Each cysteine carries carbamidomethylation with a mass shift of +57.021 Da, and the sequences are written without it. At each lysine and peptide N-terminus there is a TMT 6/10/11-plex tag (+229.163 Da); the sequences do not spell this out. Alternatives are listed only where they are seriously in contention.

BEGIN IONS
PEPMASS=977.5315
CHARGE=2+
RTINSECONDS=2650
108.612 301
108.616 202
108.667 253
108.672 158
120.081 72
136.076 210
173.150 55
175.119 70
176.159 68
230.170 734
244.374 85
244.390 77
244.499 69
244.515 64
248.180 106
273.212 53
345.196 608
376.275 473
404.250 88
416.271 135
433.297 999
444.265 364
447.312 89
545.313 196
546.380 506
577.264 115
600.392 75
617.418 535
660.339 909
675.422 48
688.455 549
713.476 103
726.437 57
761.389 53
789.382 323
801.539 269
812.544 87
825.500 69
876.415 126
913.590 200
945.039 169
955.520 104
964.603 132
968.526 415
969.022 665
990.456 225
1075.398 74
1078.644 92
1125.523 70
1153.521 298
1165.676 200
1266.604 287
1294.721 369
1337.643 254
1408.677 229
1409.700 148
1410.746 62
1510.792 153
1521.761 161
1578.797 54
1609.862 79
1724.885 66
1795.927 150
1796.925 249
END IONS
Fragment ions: 376.28 y1 +K, 433.30 y2 +G, 546.38 y3 +L, 617.42 y4 +A, 688.46 y5 +A, 801.54 y6 +L, 964.60 y7 +Y, 1078.64 y8 +N, 1165.68 y9 +S, 1294.72 y10 +E, 1510.79 y12 +TD, 1609.86 y13 +V, 345.20 b1 +D, 444.27 b2 +V, 545.31 b3 +T, 660.34 b4 +D, 789.38 b5 +E, 876.42 b6 +S, 990.46 b7 +N, 1153.52 b8 +Y, 1266.60 b9 +L, 1337.64 b10 +A, 1408.68 b11 +A, 1521.76 b12 +L, 1578.80 b13 +G, 600.39 y4-NH3, 416.27 a2, 761.39 a5, 1125.52 a8, 968.53 p-H2O 2+, 969.02 p-NH3 2+, 136.08 imm(Y), 230.17 tag ion
Interpretation: DVTDESNYLAALGK (near certain)
Molecular formula: C80[13C]8H142N18[15N]2O29 | Calculated mass: 1953.0461 Da | Bonds covered: 13 of 13 | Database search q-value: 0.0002 | Measured neutral mass: 1953.048 Da

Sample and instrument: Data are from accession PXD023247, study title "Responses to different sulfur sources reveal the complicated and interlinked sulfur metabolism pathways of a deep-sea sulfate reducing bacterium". Source species: Oceanidesulfovibrio marinus. Recorded for this sample: run type: fraction series; strain: CS1; material: cells. Enzyme: trypsin. Instrument: Q Exactive Plus; fragmentation: HCD.